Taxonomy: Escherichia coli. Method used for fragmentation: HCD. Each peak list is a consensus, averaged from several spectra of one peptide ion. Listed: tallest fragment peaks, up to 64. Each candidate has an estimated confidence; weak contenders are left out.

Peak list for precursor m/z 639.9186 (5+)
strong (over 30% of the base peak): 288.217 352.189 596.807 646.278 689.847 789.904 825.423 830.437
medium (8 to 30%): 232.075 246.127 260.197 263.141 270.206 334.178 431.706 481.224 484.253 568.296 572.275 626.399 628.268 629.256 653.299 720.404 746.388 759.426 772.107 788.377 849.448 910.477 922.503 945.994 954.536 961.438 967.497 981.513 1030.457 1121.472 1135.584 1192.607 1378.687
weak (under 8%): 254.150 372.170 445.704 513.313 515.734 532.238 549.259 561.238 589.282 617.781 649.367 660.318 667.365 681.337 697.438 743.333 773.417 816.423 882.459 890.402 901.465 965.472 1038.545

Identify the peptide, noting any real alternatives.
{"TAGSSGANPFAC[Carbamidomethyl]IAAGIASLWGPAHGGANEAALK": "99%"}

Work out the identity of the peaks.
  689.847 y14++
  596.807 y13++
  825.423 y17++
  789.904 y16++
  830.437 y9
  646.278 b8
  568.296 y12++
  746.388 y15++
  1192.607 y13
  910.477 y19++
  981.513 y21++
  967.497 y10
  629.256 b8-NH3
  1121.472 b12
  484.253 y10++
  1135.584 y12
  945.994 y20++
  260.197 y2
  628.268 b8-H2O
  232.075 int(AC[Carbamidomethyl])
  961.438 b11
  1378.687 y14
  660.318 int(PFAC[Carbamidomethyl]IA)
  816.423 y17-H2O++
  901.465 y19-H2O++
  681.337 y14-NH3++
  890.402 b10
  532.238 b7
  773.417 y8
  743.333 b9
  589.282 int(PFAC[Carbamidomethyl]I)

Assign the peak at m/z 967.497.
The peak at m/z 967.497 is the ion y10, which here means the last 10 residues (HGGANEAALK), charge 1+.